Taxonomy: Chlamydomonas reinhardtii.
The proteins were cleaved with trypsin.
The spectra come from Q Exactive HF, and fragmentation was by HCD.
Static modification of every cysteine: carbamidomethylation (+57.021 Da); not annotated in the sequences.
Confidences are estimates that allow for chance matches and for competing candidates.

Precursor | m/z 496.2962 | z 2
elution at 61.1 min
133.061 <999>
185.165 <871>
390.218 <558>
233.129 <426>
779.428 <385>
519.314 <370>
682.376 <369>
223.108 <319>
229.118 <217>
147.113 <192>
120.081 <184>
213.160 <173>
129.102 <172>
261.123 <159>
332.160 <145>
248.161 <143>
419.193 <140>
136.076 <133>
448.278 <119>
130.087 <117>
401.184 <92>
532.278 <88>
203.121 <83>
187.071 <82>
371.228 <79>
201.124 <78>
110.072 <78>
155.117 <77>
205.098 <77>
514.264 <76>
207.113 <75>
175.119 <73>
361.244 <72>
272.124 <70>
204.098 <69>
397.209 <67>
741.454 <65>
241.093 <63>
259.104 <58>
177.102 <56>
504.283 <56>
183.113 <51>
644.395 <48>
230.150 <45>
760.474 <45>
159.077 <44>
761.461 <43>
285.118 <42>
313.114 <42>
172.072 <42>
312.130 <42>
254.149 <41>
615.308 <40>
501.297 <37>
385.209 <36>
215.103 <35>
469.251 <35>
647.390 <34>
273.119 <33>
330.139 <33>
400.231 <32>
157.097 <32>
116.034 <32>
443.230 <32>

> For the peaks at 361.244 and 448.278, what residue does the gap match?
With a residue mass of 87.032, serine (S) matches the gap of 87.034.

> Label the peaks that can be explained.
129.102	y1-H2O
130.087	y1-NH3
136.076	immonium Y
147.113	y1
159.077	AS internal
183.113	SL-H2O internal
185.165	a2
201.124	SL internal
213.160	b2
230.150	y2-H2O
233.129	PY-CO internal
248.161	y2
261.123	PY internal
332.160	PYA internal
361.244	y3
390.218	y7++
419.193	PYAS internal
448.278	y4
519.314	y5
532.278	PYASL internal
682.376	y6
779.428	y7

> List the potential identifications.
LVPYASLTK
Posterior probability: 0.99

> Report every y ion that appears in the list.
y1, y2, y3, y4, y5, y6 and y7.